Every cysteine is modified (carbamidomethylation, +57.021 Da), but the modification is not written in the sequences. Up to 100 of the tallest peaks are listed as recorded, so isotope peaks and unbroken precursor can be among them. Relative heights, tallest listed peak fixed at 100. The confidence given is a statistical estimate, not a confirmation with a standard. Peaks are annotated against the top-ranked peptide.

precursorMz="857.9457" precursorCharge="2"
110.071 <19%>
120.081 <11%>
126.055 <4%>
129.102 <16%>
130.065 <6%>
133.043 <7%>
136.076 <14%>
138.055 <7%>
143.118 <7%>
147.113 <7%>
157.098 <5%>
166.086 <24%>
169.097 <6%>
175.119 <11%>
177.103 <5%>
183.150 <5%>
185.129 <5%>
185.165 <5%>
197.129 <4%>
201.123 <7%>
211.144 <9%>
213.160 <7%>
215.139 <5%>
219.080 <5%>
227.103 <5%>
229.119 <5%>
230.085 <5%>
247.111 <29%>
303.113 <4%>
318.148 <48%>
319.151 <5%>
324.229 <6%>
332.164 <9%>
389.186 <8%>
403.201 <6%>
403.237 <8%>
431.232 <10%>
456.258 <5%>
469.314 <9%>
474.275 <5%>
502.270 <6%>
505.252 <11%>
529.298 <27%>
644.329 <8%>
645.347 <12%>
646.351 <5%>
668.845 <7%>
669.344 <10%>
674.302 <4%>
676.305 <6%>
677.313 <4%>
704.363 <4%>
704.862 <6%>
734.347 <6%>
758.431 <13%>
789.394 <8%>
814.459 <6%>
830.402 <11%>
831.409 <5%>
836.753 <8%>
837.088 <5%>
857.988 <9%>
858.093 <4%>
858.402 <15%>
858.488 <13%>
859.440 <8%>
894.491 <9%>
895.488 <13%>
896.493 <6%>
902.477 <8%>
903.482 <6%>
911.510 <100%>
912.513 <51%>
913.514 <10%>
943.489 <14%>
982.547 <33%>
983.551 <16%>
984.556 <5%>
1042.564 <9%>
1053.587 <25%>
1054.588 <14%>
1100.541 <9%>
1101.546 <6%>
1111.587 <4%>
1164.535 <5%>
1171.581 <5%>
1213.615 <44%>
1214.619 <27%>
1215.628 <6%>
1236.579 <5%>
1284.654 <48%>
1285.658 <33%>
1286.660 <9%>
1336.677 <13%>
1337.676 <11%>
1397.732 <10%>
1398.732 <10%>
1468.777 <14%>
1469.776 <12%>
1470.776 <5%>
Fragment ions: 175.119 y1 +R; 505.252 y4 +GWS; 814.459 y7 +PLV; 911.510 y8 +P; 456.258 y8^2; 982.547 y9 +A; 1053.587 y10 +A; 1213.615 y11 +C; 1284.654 y12 +A; 1397.732 y13 +L; 1468.777 y14 +A; 247.111 b2 +VM[Oxidation]; 318.148 b3 +A; 431.232 b4 +L; 502.270 b5 +A; 894.491 y8-17; 669.344 b7-64; 403.237 a4; 474.275 a5; 129.102 int. VG-28; 157.098 int. VG; 169.097 int. AP; 183.150 int. PL-28; 185.129 int. AL; 185.165 int. LV-28; 211.144 int. PL; 213.160 int. LV; 219.080 int. M[Oxidation]A; 303.113 int. ACA; 332.164 int. M[Oxidation]AL; 403.201 int. M[Oxidation]ALA; 133.043 immonium C(cam); 319.151 b3+i; 912.513 y8+i; 913.514 y8+2i; 983.551 y9+i; 984.556 y9+2i; 1054.588 y10+i; 1214.619 y11+i; 1215.628 y11+2i; 1285.658 y12+i; 1286.660 y12+2i; 1398.732 y13+i; 1469.776 y14+i; 1470.776 y14+2i
Putative peptide: VM[Oxidation]ALACAAPPLVGWSR (confidence 99%)
Elemental formula: C76H123N21O20S2 | Calculated monoisotopic mass: 1713.8695 Da | Bonds covered: 10 of 15 | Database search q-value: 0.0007 | Taxon: Bos taurus

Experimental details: The biological source of the sample is Bos taurus. Rod outer segments in LiP buffer, calmodulin titration, 5 min proteinase K or water, boiled, deoxycholate, TCEP/iodoacetamide, trypsin/Lys-C, C18 cleanup; Easy-nLC 1200 C18 120 min gradient, Orbitrap Exploris 480, 41-window DIA; pooled DDA for library. Sample conditions: material: rod outer segment membranes. Digestion protease: trypsin. Fragmentation was carried out by HCD, with Orbitrap Exploris 480 as the instrument.